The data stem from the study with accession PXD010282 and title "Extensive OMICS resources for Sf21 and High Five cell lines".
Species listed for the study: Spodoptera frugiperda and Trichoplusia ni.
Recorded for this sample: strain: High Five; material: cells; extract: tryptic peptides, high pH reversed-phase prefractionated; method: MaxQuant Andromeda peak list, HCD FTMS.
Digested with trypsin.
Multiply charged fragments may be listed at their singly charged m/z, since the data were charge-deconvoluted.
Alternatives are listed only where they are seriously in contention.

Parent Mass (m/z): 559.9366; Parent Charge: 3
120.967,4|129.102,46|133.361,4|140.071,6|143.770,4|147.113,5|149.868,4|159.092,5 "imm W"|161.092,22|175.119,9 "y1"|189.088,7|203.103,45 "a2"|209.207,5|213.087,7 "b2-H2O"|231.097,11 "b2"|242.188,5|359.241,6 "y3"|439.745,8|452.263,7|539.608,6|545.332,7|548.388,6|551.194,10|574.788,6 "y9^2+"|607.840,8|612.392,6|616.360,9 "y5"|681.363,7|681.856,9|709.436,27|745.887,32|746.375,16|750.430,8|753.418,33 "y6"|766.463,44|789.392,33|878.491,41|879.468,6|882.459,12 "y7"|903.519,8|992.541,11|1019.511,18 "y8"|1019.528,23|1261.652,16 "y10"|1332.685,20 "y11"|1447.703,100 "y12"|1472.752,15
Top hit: TEDALEHEHAWLAR (prob. 99%)
Chemical formula: C73H108N22O24
Error: -1.6 ppm
Matched intensity: 40%
Bond coverage: 10 of 13
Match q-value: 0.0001